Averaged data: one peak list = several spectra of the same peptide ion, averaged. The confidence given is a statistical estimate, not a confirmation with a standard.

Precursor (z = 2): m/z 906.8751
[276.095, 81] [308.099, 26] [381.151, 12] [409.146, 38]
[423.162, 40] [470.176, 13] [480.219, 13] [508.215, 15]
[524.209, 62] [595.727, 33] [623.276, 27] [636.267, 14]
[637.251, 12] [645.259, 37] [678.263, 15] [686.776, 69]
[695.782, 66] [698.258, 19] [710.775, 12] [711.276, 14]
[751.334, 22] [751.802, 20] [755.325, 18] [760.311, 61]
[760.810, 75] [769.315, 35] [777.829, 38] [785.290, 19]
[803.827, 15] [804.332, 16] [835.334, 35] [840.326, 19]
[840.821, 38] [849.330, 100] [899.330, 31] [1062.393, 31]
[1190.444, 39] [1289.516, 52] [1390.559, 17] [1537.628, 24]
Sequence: THAC[Carbamidomethyl]GGNSNYQVTFC[Carbamidomethyl]P (0.99)
Formula: C75H109N23O26S2
Calculated mass: 1811.7356 Da
Share of listed intensity explained: 82%
Residues the ladder does not order: T1-C4, G5-N7
Peak identities:
* 276.095 = y2
* 308.099 = FC[Carbamidomethyl] internal
* 409.146 = TFC[Carbamidomethyl] internal
* 423.162 = y3
* 470.176 = b4
* 508.215 = VTFC[Carbamidomethyl] internal
* 524.209 = y4
* 595.727 = b11^2
* 623.276 = y5
* 645.259 = b12^2
* 686.776 = b13-H2O^2
* 695.782 = b13^2
* 698.258 = b7
* 751.334 = y6
* 760.311 = b14-H2O^2
* 760.810 = b14-NH3^2
* 769.315 = b14^2
* 785.290 = b8
* 840.326 = b15-H2O^2
* 840.821 = b15-NH3^2
* 849.330 = b15^2
* 899.330 = b9
* 1062.393 = b10
* 1190.444 = b11
* 1289.516 = b12
* 1390.559 = b13
* 1537.628 = b14

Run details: The sample was sourced from Zea mays. Fragmentation by CID.